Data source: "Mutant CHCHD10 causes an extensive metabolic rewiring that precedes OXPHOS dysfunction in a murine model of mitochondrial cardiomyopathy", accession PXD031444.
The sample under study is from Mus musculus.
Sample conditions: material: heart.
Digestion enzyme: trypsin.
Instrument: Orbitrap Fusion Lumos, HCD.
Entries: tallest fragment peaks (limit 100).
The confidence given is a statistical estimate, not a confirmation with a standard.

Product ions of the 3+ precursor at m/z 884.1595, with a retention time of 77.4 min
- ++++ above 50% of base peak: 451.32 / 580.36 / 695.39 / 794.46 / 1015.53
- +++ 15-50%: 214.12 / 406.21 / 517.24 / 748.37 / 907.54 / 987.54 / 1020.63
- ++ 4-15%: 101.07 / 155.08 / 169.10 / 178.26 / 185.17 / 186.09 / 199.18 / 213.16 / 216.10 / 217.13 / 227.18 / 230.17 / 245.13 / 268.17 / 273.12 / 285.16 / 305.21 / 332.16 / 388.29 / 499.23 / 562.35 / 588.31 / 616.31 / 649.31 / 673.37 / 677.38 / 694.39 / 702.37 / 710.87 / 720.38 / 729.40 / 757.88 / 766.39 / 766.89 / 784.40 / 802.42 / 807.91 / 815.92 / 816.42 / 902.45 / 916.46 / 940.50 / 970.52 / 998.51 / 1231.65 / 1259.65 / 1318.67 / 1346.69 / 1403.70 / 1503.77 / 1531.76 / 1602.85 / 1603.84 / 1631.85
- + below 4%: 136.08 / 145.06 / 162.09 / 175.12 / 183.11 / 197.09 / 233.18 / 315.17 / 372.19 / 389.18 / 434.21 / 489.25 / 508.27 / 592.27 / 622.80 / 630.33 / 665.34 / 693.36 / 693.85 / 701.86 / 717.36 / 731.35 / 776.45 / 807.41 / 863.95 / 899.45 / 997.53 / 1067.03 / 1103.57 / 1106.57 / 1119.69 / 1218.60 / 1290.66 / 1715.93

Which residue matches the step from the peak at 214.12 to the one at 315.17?
Taking the difference yields 101.05, in agreement with threonine (T), residue mass 101.05.

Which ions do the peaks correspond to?
451.32 -> y1 +K(+304.21) | 580.36 -> y2 +E | 695.39 -> y3 +D | 794.46 -> y4 +V | 907.54 -> y5 +L | 1020.63 -> y6 +L | 1119.69 -> y7 +V | 214.12 -> b2 +VN | 315.17 -> b3 +T | 592.27 -> b5 +NY | 748.37 -> b6 +R | 902.45 -> b8 +PG | 1015.53 -> b9 +L | 508.27 -> b9^2 | 1259.65 -> b11 +PF | 630.33 -> b11^2 | 1346.69 -> b12 +S | 1403.70 -> b13 +G | 1531.76 -> b14 +Q | 766.39 -> b14^2 | 815.92 -> b15^2 +V | 562.35 -> y2-18 | 677.38 -> y3-18 | 776.45 -> y4-18 | 197.09 -> b2-17 | 731.35 -> b6-17 | 997.53 -> b9-18 | 998.51 -> b9-17 | 665.34 -> b12-17^2 | 693.36 -> b13-18^2 | 757.88 -> b14-17^2 | 807.41 -> b15-17^2 | 863.95 -> b16-17^2 | 720.38 -> a6 | 987.54 -> a9 | 1231.65 -> a11 | 1503.77 -> a14 | 145.06 -> internal SG | 155.08 -> internal PG | 185.17 -> internal VL-28 | 186.09 -> internal GQ | 199.18 -> internal LL-28 | 213.16 -> internal VL | 216.10 -> internal NT | 217.13 -> internal PF-28 | 227.18 -> internal LL | 245.13 -> internal PF | 268.17 -> internal PGL | 273.12 -> internal SGQ | 285.16 -> internal GQV | 332.16 -> internal PFS | 372.19 -> internal SGQV | 389.18 -> internal PFSG | 434.21 -> internal NYR | 517.24 -> internal PFSGQ | 616.31 -> internal PFSGQV | 101.07 -> imm Q | 136.08 -> imm Y | 305.21 -> cleaved tag | 766.89 -> b14^2 iso1 | 807.91 -> b15-17^2 iso1 | 816.42 -> b15^2 iso1

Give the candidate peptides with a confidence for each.
1. VNTNYRPGLPFSGQVLLVDEK(+304.21) (near certain)

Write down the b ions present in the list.
b2, b3, b5, b6, b8, b9, b11, b12, b13, b14 and b15.

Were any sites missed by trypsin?
No, none.

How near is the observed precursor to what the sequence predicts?
The computed m/z is 884.1556; the error is therefore +4.4 ppm.

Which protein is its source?
Pregnancy zone protein (Pzp, Q61838), residues 354 to 374.